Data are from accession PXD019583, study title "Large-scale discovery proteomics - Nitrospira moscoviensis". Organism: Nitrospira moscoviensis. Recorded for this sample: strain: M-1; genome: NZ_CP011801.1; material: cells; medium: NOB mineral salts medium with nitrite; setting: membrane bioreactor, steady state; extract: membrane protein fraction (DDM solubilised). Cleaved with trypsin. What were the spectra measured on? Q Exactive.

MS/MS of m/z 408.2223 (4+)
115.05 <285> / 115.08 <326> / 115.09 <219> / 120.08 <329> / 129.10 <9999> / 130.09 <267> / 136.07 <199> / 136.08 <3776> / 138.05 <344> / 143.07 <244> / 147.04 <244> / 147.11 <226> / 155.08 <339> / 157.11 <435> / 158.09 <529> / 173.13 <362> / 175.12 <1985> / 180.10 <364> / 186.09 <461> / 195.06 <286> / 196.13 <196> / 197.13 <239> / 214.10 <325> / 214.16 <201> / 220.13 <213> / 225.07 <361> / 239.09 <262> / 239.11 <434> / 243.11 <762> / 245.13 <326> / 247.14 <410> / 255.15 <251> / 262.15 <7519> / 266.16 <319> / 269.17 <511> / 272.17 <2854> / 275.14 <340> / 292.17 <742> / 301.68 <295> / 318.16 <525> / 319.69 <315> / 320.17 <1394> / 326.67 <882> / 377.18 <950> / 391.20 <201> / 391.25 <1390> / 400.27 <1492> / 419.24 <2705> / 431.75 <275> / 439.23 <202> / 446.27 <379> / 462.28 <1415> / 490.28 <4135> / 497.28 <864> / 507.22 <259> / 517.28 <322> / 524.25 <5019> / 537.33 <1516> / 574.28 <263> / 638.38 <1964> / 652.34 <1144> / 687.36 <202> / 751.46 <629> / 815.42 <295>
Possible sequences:
  RYVAM(+15.99)GGQITHKPR	99%
Modified residues: oxidation on M5
Calculated monoisotopic mass: 1628.8569 Da
Error: +1.9 ppm
Cleavages seen: 10 of 13
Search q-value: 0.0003
Protein: Putative Nitrite oxidoreductase, cytochrome c containing membrane subunit (NITMOv2_3640, A0A0K2GHE3)
Location: 333-346
Taxon: Nitrospira moscoviensis
Observed mass: 1628.860 Da
Residues the ladder does not order: R1-Y2, G6-Q8
Peaks accounted for: 175.12: y1 | 272.17: y2 | 400.27: y3 | 537.33: y4 | 269.17: y4++ | 638.38: y5 | 319.69: y5++ | 751.46: y6 | 497.28: y9++ | 320.17: b2 | 419.24: b3 | 490.28: b4 | 157.11: y1-H2O | 158.09: y1-NH3 | 255.15: y2-NH3 | 431.75: y7-NH3++ | 815.42: b8-CH4SO | 391.25: a3 | 462.28: a4 | 243.11: int GGQ | 136.08: imm. Y